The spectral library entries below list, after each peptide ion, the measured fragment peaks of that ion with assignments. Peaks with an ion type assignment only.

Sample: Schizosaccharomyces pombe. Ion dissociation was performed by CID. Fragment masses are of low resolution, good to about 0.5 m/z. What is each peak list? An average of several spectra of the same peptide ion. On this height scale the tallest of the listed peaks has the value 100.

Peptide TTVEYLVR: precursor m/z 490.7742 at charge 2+
1. (157.10 2) y(1)-H2O
2. (185.10 4) b(2)-H2O
3. (203.10 11) b(2)
4. (284.10 8) b(3)-H2O
5. (387.30 7) y(3)
6. (389.70 8) y(6)²⁺
7. (413.10 2) b(4)-H2O
8. (431.10 5) b(4)
9. (481.70 100) precursor-H2O²⁺
10. (550.30 21) y(4)
11. (551.30 2) y(4) isotope
12. (576.30 2) b(5)-H2O
13. (594.30 2) b(5)
14. (679.40 38) y(5)
15. (680.40 4) y(5) isotope
16. (689.20 3) b(6)-H2O
17. (707.40 4) b(6)
18. (778.40 69) y(6)
19. (779.40 11) y(6) isotope
20. (788.40 2) b(7)-H2O
21. (806.40 3) b(7)
Match confidence: near certain, 99%